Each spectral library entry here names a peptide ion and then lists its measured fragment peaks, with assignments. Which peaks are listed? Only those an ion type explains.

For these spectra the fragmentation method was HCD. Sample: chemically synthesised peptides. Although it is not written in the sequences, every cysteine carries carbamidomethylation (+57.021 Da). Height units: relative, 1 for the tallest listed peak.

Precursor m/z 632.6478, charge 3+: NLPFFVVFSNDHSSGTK
mass_to_charge = 120.081 RelativeIntensity = 0.11 ann = imm. F
mass_to_charge = 129.102 RelativeIntensity = 0.05 ann = y1-H2O
mass_to_charge = 147.113 RelativeIntensity = 0.05 ann = y1
mass_to_charge = 200.139 RelativeIntensity = 0.79 ann = a2
mass_to_charge = 217.134 RelativeIntensity = 0.12 ann = internal PF-CO
mass_to_charge = 228.134 RelativeIntensity = 0.20 ann = b2
mass_to_charge = 245.129 RelativeIntensity = 0.18 ann = internal PF
mass_to_charge = 392.197 RelativeIntensity = 0.16 ann = internal PFF
mass_to_charge = 491.266 RelativeIntensity = 0.15 ann = internal PFFV
mass_to_charge = 540.237 RelativeIntensity = 0.07 ann = y10 2+
mass_to_charge = 556.939 RelativeIntensity = 0.70 ann = y15 3+
mass_to_charge = 589.774 RelativeIntensity = 0.07 ann = y11 2+
mass_to_charge = 590.335 RelativeIntensity = 0.07 ann = internal PFFVV
mass_to_charge = 616.305 RelativeIntensity = 0.05 ann = y6
mass_to_charge = 639.308 RelativeIntensity = 0.09 ann = y12 2+
mass_to_charge = 712.844 RelativeIntensity = 0.28 ann = y13 2+
mass_to_charge = 786.375 RelativeIntensity = 0.12 ann = y14 2+
mass_to_charge = 825.902 RelativeIntensity = 0.05 ann = y15-H2O 2+
mass_to_charge = 826.396 RelativeIntensity = 0.08 ann = y15-NH3 2+
mass_to_charge = 834.906 RelativeIntensity = 1.00 ann = y15 2+
mass_to_charge = 932.396 RelativeIntensity = 0.12 ann = y9
mass_to_charge = 1079.468 RelativeIntensity = 0.25 ann = y10
mass_to_charge = 1178.547 RelativeIntensity = 0.13 ann = y11
mass_to_charge = 1277.605 RelativeIntensity = 0.05 ann = y12
ID confidence: 0.99

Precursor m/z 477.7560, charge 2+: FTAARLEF
mass_to_charge = 120.081 RelativeIntensity = 0.49 ann = imm. F
mass_to_charge = 166.086 RelativeIntensity = 0.11 ann = y1
mass_to_charge = 173.092 RelativeIntensity = 0.01 ann = internal TA
mass_to_charge = 221.128 RelativeIntensity = 0.47 ann = a2
mass_to_charge = 231.113 RelativeIntensity = 0.09 ann = b2-H2O
mass_to_charge = 243.134 RelativeIntensity = 0.01 ann = internal LE
mass_to_charge = 249.123 RelativeIntensity = 0.25 ann = b2
mass_to_charge = 277.118 RelativeIntensity = 0.03 ann = y2-H2O
mass_to_charge = 302.150 RelativeIntensity = 0.05 ann = b3-H2O
mass_to_charge = 386.210 RelativeIntensity = 0.02 ann = b7-H2O 2+
mass_to_charge = 395.215 RelativeIntensity = 0.03 ann = b7 2+
mass_to_charge = 404.222 RelativeIntensity = 0.03 ann = y7 2+
mass_to_charge = 468.751 RelativeIntensity = 0.10 ann = parent-H2O 2+
mass_to_charge = 547.299 RelativeIntensity = 0.02 ann = b5
mass_to_charge = 564.314 RelativeIntensity = 0.03 ann = y4
mass_to_charge = 635.351 RelativeIntensity = 0.17 ann = y5
mass_to_charge = 660.382 RelativeIntensity = 0.03 ann = b6
mass_to_charge = 688.372 RelativeIntensity = 0.01 ann = y6-H2O
mass_to_charge = 706.388 RelativeIntensity = 1.00 ann = y6
mass_to_charge = 789.426 RelativeIntensity = 0.12 ann = b7
mass_to_charge = 807.436 RelativeIntensity = 0.32 ann = y7
ID confidence: 0.99

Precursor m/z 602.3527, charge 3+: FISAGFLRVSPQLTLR
mass_to_charge = 120.081 RelativeIntensity = 0.84 ann = imm. F
mass_to_charge = 173.129 RelativeIntensity = 0.04 ann = internal IS-CO
mass_to_charge = 175.119 RelativeIntensity = 0.26 ann = y1
mass_to_charge = 186.124 RelativeIntensity = 0.04 ann = y3-H2O 2+
mass_to_charge = 201.123 RelativeIntensity = 0.06 ann = internal IS
mass_to_charge = 216.098 RelativeIntensity = 0.05 ann = internal SAG
mass_to_charge = 226.120 RelativeIntensity = 0.04 ann = internal PQ
mass_to_charge = 233.165 RelativeIntensity = 0.55 ann = a2
mass_to_charge = 261.159 RelativeIntensity = 0.09 ann = b2
mass_to_charge = 693.918 RelativeIntensity = 0.14 ann = y12 2+
mass_to_charge = 727.451 RelativeIntensity = 0.10 ann = y6
mass_to_charge = 729.433 RelativeIntensity = 0.14 ann = y13 2+
mass_to_charge = 764.448 RelativeIntensity = 0.07 ann = y14-NH3 2+
mass_to_charge = 772.949 RelativeIntensity = 1.00 ann = y14 2+
mass_to_charge = 814.478 RelativeIntensity = 0.11 ann = y7
mass_to_charge = 829.495 RelativeIntensity = 0.07 ann = y15 2+
mass_to_charge = 829.995 RelativeIntensity = 0.08 ann = y15 2+ iso1
mass_to_charge = 913.551 RelativeIntensity = 0.11 ann = y8
mass_to_charge = 1052.619 RelativeIntensity = 0.04 ann = y9-NH3
ID confidence: 0.99

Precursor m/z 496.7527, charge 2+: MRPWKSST
mass_to_charge = 120.066 RelativeIntensity = 0.19 ann = y1
mass_to_charge = 147.077 RelativeIntensity = 0.10 ann = internal SS-CO
mass_to_charge = 175.071 RelativeIntensity = 0.28 ann = internal SS
mass_to_charge = 189.087 RelativeIntensity = 0.24 ann = y2-H2O
mass_to_charge = 207.098 RelativeIntensity = 0.31 ann = y2
mass_to_charge = 271.122 RelativeIntensity = 0.70 ann = b2-NH3
mass_to_charge = 276.120 RelativeIntensity = 0.08 ann = y3-H2O
mass_to_charge = 284.139 RelativeIntensity = 0.18 ann = internal PW
mass_to_charge = 288.149 RelativeIntensity = 0.55 ann = b2
mass_to_charge = 350.191 RelativeIntensity = 0.10 ann = b5 2+
mass_to_charge = 384.702 RelativeIntensity = 0.41 ann = b6-H2O 2+
mass_to_charge = 393.707 RelativeIntensity = 0.55 ann = b6 2+
mass_to_charge = 412.235 RelativeIntensity = 0.17 ann = internal PWK
mass_to_charge = 422.223 RelativeIntensity = 0.20 ann = y4
mass_to_charge = 428.218 RelativeIntensity = 0.28 ann = b7-H2O 2+
mass_to_charge = 437.223 RelativeIntensity = 0.48 ann = b7 2+
mass_to_charge = 487.747 RelativeIntensity = 0.31 ann = parent-H2O 2+
mass_to_charge = 499.269 RelativeIntensity = 0.07 ann = internal PWKS
mass_to_charge = 543.286 RelativeIntensity = 0.17 ann = a4
mass_to_charge = 571.281 RelativeIntensity = 0.48 ann = b4
mass_to_charge = 586.298 RelativeIntensity = 0.07 ann = internal PWKSS
mass_to_charge = 699.376 RelativeIntensity = 1.00 ann = b5
mass_to_charge = 705.357 RelativeIntensity = 0.26 ann = y6
mass_to_charge = 758.416 RelativeIntensity = 0.08 ann = a6
mass_to_charge = 768.397 RelativeIntensity = 0.14 ann = b6-H2O
mass_to_charge = 786.409 RelativeIntensity = 0.22 ann = b6
ID confidence: 0.99

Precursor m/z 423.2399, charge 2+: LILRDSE
mass_to_charge = 148.061 RelativeIntensity = 0.02 ann = y1
mass_to_charge = 199.180 RelativeIntensity = 0.49 ann = a2
mass_to_charge = 227.175 RelativeIntensity = 0.12 ann = b2
mass_to_charge = 366.698 RelativeIntensity = 0.01 ann = y6 2+
mass_to_charge = 506.220 RelativeIntensity = 0.06 ann = y4
mass_to_charge = 601.294 RelativeIntensity = 0.03 ann = y5-H2O
mass_to_charge = 611.385 RelativeIntensity = 0.01 ann = b5
mass_to_charge = 619.304 RelativeIntensity = 1.00 ann = y5
mass_to_charge = 698.420 RelativeIntensity = 0.02 ann = b6
mass_to_charge = 732.388 RelativeIntensity = 0.20 ann = y6
ID confidence: 0.99

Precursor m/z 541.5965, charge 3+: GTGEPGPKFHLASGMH
mass_to_charge = 110.071 RelativeIntensity = 0.19 ann = imm. H
mass_to_charge = 131.082 RelativeIntensity = 0.11 ann = a2
mass_to_charge = 141.066 RelativeIntensity = 0.07 ann = b2-H2O
mass_to_charge = 155.081 RelativeIntensity = 0.08 ann = internal PG
mass_to_charge = 156.077 RelativeIntensity = 0.57 ann = y1
mass_to_charge = 159.076 RelativeIntensity = 0.18 ann = b2
mass_to_charge = 187.071 RelativeIntensity = 0.24 ann = internal GE
mass_to_charge = 198.087 RelativeIntensity = 0.27 ann = b3-H2O
mass_to_charge = 216.098 RelativeIntensity = 0.04 ann = b3
mass_to_charge = 226.155 RelativeIntensity = 0.06 ann = internal PK
mass_to_charge = 272.160 RelativeIntensity = 0.09 ann = internal LAS
mass_to_charge = 287.118 RelativeIntensity = 0.05 ann = y2
mass_to_charge = 317.145 RelativeIntensity = 0.12 ann = a4
mass_to_charge = 327.129 RelativeIntensity = 0.09 ann = b4-H2O
mass_to_charge = 344.138 RelativeIntensity = 0.04 ann = y3
mass_to_charge = 345.141 RelativeIntensity = 0.11 ann = b4
mass_to_charge = 380.230 RelativeIntensity = 0.05 ann = internal PGPK
mass_to_charge = 431.171 RelativeIntensity = 0.13 ann = y4
mass_to_charge = 502.207 RelativeIntensity = 0.19 ann = y5
mass_to_charge = 562.788 RelativeIntensity = 0.16 ann = y10 2+
mass_to_charge = 591.298 RelativeIntensity = 0.16 ann = y11 2+
mass_to_charge = 615.292 RelativeIntensity = 0.12 ann = y6
mass_to_charge = 630.816 RelativeIntensity = 0.07 ann = y12-H2O 2+
mass_to_charge = 639.824 RelativeIntensity = 1.00 ann = y12 2+
mass_to_charge = 664.356 RelativeIntensity = 0.05 ann = internal PGPKFH
mass_to_charge = 732.856 RelativeIntensity = 0.15 ann = y14 2+
mass_to_charge = 752.350 RelativeIntensity = 0.08 ann = y7
mass_to_charge = 899.420 RelativeIntensity = 0.05 ann = y8
ID confidence: 0.99